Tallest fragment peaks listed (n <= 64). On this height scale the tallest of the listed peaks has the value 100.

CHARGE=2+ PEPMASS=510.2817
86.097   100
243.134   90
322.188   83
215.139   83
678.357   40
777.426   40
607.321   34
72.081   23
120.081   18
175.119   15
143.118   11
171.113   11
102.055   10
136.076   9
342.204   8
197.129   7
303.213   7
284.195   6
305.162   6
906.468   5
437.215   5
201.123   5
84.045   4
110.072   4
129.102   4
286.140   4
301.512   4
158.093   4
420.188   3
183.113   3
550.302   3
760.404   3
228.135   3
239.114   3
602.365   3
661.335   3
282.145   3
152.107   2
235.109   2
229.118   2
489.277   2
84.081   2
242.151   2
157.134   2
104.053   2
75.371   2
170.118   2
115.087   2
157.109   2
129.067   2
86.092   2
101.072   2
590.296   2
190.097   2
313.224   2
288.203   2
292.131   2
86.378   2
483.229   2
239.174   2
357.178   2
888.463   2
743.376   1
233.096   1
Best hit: LEVAGLDFR
Estimated probability: 99%
Not ruled out: none found
Chemical formula: C46H74N12O14; Theoretical neutral mass: 1018.5447 Da; Precursor mass error: +4.0 ppm; Explained intensity: 88%; Cleavages seen: 8 of 8; Source protein: Lipid II isoglutaminyl synthase (glutamine-hydrolyzing) subunit MurT (murT, A0ABY6I485); Location: 369-377; Measured neutral mass: 1018.549 Da; Residues the ladder does not order: none
Peaks accounted for:
175.119,y1
322.188,y2
437.215,y3
550.302,y4
607.321,y5
678.357,y6
777.426,y7
906.468,y8
243.134,b2
342.204,b3
157.109,y1-H2O
158.093,y1-NH3
305.162,y2-NH3
420.188,y3-NH3
590.296,y5-NH3
661.335,y6-NH3
760.404,y7-NH3
888.463,y8-H2O
215.139,a2
101.072,AG-CO internal
129.067,AG internal
143.118,VA-CO internal
171.113,VA internal
201.123,EV-CO internal
228.135,VAG internal
229.118,EV internal
242.151,AGL internal
286.140,GLD internal
357.178,EVAG internal
72.081,immonium V
84.045,immonium E-H2O
86.097,immonium L/I
102.055,immonium E
120.081,immonium F

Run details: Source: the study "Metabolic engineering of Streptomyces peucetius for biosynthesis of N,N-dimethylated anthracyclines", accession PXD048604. Sample origin: Streptomyces peucetius subsp. caesius. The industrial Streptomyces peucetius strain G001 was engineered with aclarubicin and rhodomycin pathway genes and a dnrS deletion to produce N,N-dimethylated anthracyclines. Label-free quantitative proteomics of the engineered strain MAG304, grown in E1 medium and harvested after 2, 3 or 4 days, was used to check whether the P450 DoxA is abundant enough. The enzyme used for digestion was trypsin. Instrument and fragmentation method: Q Exactive HF, HCD.